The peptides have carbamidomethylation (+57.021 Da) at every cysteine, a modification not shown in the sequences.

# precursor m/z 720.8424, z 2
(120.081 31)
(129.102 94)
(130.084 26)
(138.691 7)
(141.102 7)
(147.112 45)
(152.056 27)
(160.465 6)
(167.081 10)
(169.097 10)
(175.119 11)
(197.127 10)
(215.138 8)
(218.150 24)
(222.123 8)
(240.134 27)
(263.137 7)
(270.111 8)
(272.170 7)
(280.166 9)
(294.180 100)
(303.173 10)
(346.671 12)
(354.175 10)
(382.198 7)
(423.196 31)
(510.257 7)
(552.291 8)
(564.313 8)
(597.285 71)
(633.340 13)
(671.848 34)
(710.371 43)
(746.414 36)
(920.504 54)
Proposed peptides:
#1 (-17.03)-QKNS(+79.97)PLLSTDFK (99%)
PTMs: cyclisation to pyroglutamate on the N-terminus and phosphorylation on S4
Elemental formula: C61H98N15O23P
Theoretical neutral mass: 1439.6698 Da
Error: +0.3 ppm
Explained intensity: 77%
Species: Homo sapiens
Order taken from the database: Q1-K2, P5-L6, T9-D10
Ions assigned:
mz,ion
120.081,Imm-F
129.102,y1-H2O
130.084,y1-NH3
147.112,y1
222.123,b2-H2O
240.134,b2
294.180,y2
354.175,b3
423.196,b4-H3PO4
510.257,y4
552.291,y10-H3PO4^2
597.285,y5
633.340,b6-H3PO4
671.848,p-H3PO4^2
710.371,y6
746.414,b7-H3PO4
920.504,y8

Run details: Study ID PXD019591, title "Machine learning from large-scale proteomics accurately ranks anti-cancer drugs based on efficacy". Species sampled: Homo sapiens. Conditions of this sample: material: cancer cell line. Proteolysis was carried out with trypsin. Instrument | Q Exactive Plus.